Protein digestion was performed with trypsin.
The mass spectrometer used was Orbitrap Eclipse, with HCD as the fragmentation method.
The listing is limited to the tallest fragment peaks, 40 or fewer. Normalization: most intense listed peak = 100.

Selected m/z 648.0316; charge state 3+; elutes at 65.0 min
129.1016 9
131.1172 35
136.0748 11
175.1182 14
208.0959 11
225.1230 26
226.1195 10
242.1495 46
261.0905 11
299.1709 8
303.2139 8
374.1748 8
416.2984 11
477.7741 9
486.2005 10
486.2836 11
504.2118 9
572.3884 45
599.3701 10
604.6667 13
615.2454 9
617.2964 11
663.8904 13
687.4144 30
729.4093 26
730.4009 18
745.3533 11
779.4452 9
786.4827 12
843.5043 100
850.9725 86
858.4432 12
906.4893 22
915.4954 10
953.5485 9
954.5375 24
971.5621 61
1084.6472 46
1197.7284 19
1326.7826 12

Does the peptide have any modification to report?
None.

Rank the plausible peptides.
LQGSVMELLQGVDGVIKR
Confidence: 0.99

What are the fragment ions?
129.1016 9 ?
131.1172 35 ?
136.0748 11 ?
175.1182 14 y1
208.0959 11 ?
225.1230 26 b2-NH3
226.1195 10 ?
242.1495 46 b2
261.0905 11 int(ME)
299.1709 8 b3
303.2139 8 y2
374.1748 8 int(MEL)
416.2984 11 y3
477.7741 9 y9-NH3++
486.2005 10 ?
486.2836 11 y9++
504.2118 9 ?
572.3884 45 y5
599.3701 10 y11++
604.6667 13 ?
615.2454 9 ?
617.2964 11 ?
663.8904 13 y12++
687.4144 30 y6
729.4093 26 y13++
730.4009 18 ?
745.3533 11 b7
779.4452 9 ?
786.4827 12 y7
843.5043 100 y8
850.9725 86 y16++
858.4432 12 b8
906.4893 22 y17-NH3++
915.4954 10 ?
953.5485 9 y9-H2O
954.5375 24 y9-NH3
971.5621 61 y9
1084.6472 46 y10
1197.7284 19 y11
1326.7826 12 y12

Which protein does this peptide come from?
Tripartite motif-containing protein 5 (TRIM5, Q9C035), residues 239 to 256.

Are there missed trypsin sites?
The enzyme failed to cut after K17, giving a count of 1.

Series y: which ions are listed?
y1, y2, y3, y5, y6, y7, y8, y9, y10, y11, y12, y13 and y16.

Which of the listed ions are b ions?
b2, b3, b7 and b8.